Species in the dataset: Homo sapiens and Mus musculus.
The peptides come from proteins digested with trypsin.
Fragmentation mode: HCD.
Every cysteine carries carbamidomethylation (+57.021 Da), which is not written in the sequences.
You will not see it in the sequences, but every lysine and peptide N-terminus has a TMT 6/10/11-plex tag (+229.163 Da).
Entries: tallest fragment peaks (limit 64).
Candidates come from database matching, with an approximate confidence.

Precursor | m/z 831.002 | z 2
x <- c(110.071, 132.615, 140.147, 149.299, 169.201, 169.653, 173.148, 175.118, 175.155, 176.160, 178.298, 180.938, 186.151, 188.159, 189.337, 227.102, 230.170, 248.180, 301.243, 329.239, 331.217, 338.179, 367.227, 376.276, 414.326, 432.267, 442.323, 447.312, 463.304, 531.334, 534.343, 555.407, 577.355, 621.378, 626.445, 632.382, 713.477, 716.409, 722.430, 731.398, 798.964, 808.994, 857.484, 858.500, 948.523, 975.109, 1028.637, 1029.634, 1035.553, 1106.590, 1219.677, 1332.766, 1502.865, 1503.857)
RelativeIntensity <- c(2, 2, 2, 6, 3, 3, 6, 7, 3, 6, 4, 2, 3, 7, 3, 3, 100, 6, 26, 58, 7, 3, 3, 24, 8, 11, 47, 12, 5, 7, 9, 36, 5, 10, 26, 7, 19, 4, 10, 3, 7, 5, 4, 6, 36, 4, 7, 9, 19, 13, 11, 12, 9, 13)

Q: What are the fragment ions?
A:
mz,ion
376.276,y1 +K
447.312,y2 +A
534.343,y3 +S
621.378,y4 +S
722.430,y5 +T
948.523,y7 +PE
1035.553,y8 +S
1106.590,y9 +A
1219.677,y10 +L
1332.766,y11 +I
329.239,b1 +V
442.323,b2 +I
555.407,b3 +L
626.445,b4 +A
713.477,b5 +S
301.243,a1
414.326,a2
227.102,internal PE
230.170,intact tag

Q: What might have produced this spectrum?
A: VILASPETSSAK - high, 99%